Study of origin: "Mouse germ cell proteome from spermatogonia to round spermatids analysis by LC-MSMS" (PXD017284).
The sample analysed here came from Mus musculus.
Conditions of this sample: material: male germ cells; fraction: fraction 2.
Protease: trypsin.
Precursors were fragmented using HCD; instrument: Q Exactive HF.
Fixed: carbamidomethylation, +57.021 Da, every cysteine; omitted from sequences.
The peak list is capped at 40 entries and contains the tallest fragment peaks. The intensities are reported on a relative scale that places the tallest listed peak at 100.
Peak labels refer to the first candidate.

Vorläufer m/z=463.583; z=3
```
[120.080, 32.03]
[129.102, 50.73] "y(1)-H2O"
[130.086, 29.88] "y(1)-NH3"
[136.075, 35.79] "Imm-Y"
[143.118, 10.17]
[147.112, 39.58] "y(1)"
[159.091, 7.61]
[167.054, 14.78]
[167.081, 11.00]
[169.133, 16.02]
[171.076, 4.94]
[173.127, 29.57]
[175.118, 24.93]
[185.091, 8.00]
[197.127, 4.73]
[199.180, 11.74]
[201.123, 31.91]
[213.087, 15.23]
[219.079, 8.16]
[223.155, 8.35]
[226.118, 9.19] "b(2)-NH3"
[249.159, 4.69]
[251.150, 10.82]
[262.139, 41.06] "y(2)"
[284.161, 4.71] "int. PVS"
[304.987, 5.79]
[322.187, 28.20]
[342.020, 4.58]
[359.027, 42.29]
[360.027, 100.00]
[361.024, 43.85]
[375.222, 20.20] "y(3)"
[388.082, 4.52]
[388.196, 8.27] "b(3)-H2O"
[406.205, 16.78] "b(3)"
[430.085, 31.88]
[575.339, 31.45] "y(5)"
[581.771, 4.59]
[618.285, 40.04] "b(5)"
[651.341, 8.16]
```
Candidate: KNYPDPVSIIDK (confident, 99%)
Modifications: none; Chemical formula: C63H101N15O20; Theoretical neutral mass: 1387.7347 Da; Intensity explained: 38%; Backbone bonds with an ion: 6 of 11; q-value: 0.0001; Source protein: Isoleucine--tRNA ligase, cytoplasmic (Iars1, Q8BU30); Residues: 606-617; Species: Mus musculus; Stretches of unproven order: K1-Y3, P4-D5, P6-V7, S8-I9